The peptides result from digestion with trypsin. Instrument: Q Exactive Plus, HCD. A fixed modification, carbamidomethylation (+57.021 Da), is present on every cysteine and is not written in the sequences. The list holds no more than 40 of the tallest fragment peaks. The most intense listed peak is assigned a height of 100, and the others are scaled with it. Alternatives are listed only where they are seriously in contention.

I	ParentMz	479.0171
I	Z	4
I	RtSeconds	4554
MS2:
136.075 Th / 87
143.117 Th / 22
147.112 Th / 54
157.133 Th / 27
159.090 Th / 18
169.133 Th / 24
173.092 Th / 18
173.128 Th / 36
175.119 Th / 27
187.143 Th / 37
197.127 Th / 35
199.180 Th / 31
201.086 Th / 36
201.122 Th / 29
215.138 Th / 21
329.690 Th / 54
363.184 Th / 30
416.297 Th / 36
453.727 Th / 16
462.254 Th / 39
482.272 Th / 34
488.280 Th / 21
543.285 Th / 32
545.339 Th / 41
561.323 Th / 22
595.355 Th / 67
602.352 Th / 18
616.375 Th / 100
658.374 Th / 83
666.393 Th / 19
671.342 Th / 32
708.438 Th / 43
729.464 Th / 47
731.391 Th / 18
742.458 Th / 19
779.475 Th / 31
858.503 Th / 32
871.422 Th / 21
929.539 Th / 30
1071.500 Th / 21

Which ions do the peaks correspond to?
147.112: y1 | 416.297: y3 | 545.339: y4 | 616.375: y5 | 729.464: y6 | 858.503: y7 | 929.539: y8 | 201.122: b2 | 173.128: a2

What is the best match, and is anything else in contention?
LSARLDQAEAEIAELRK (very strong, 99%)